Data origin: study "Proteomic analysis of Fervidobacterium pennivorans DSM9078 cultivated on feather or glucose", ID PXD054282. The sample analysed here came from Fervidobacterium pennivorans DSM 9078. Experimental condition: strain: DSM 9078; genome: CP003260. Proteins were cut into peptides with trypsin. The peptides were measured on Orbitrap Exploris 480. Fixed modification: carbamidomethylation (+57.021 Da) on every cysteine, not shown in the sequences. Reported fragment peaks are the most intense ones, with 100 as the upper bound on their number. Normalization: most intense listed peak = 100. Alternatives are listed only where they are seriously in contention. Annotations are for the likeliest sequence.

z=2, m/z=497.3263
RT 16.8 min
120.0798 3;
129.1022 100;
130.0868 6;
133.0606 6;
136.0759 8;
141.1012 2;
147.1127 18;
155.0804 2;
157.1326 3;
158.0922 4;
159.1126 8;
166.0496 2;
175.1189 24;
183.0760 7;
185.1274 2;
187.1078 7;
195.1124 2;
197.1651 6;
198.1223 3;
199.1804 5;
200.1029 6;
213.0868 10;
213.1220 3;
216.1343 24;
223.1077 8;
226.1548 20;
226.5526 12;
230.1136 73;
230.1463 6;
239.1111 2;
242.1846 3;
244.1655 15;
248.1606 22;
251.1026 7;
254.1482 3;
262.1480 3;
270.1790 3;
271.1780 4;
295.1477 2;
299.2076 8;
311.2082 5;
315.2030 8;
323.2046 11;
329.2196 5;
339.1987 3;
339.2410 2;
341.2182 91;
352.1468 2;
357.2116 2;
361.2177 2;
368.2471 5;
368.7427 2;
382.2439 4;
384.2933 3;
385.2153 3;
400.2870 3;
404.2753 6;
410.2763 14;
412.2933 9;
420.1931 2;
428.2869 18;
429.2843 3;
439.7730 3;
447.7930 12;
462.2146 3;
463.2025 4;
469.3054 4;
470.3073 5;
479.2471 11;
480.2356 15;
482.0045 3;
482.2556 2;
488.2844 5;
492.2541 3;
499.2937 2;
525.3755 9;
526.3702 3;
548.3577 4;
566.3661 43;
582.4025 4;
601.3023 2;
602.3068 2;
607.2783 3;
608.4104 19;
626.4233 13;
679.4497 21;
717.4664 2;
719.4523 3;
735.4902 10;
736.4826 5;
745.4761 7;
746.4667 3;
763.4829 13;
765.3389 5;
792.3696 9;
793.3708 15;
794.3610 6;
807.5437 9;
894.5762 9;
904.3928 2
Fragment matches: y1 +K 147.1127, y2 +P 244.1655, y3 +P 341.2182, y5 +PK 566.3661, y6 +L 679.4497, y7 +K 807.5437, y7 2+ 404.2753, y8 +S 894.5762, y8 2+ 447.7930, b2 +VS 187.1078, b3 +K 315.2030, b4 +L 428.2869, y1-H2O 129.1022, y1-NH3 130.0868, y2-H2O 226.1548, b4-H2O 410.2763, a2 159.1126, internal SKL-H2O 311.2082, internal SKL 329.2196, internal KLP 339.2410
Assignment: VSKLPKPPK (confident)
Elemental formula: C47H84N12O11
Theoretical neutral mass: 992.6383 Da
Mass error: -0.2 ppm
Matched intensity: 44%
From protein: Bifunctional protein FolD (folD, H9UE70)
Organism: Fervidobacterium pennivorans